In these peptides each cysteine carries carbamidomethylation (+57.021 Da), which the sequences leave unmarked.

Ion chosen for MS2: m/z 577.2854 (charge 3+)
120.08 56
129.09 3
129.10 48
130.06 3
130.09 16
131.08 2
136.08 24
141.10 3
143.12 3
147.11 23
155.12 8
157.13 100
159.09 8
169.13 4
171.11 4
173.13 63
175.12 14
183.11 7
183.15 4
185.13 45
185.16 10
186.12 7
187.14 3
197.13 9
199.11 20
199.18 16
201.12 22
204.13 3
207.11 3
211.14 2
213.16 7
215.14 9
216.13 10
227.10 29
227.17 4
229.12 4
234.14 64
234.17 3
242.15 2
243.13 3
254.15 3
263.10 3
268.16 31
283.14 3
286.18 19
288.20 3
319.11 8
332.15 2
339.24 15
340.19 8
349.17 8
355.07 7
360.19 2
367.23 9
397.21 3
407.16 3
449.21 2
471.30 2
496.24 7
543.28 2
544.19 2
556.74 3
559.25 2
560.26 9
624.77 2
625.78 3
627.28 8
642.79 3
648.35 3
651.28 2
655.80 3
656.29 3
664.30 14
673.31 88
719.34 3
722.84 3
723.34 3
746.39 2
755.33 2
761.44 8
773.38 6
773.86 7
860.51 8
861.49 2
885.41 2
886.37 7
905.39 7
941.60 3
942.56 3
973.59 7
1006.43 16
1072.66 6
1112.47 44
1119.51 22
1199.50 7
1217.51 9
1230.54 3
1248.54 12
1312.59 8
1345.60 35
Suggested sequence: unidentified
Observed mass: 1728.834 Da

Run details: Origin (species): Mus musculus. Sample details: material: whole brain; genotype: wild type (Grb2 fl/fl control). Cleavage enzyme: trypsin. Data were collected with HCD fragmentation on Q Exactive Plus.